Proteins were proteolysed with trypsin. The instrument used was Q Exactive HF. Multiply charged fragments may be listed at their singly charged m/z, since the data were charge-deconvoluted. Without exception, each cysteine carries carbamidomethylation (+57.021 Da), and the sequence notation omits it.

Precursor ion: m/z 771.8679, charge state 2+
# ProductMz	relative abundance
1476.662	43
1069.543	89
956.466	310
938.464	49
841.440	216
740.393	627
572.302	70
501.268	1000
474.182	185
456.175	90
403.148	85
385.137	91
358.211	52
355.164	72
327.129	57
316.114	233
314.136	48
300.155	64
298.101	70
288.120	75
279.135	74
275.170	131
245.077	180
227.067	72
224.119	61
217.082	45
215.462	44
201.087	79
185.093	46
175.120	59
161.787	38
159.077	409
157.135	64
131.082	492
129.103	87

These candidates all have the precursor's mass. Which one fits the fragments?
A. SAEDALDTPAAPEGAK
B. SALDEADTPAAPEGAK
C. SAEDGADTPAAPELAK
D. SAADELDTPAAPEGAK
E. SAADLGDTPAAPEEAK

Selected: A, SAEDALDTPAAPEGAK. b and y ions that find a matching peak: 11 for A, 7 for B, 3 for C, 9 for D and 1 for E.

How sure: confident, 99%
Annotation: y3 at 275.17; y5 at 501.27; y6 at 572.30; y8 at 740.39; y9 at 841.44; y10 at 956.47; y11 at 1069.54; b2 at 159.08; b3 at 288.12; b4 at 403.15; b5 at 474.18; y1-H2O at 129.10; y10-H2O at 938.46; b4-H2O at 385.14; b5-H2O at 456.18; a2 at 131.08; int AE at 201.09; int DT at 217.08; int ED-H2O at 227.07; int ED at 245.08; int AED-H2O at 298.10; int DAL at 300.16; int DTP at 314.14; int AED at 316.11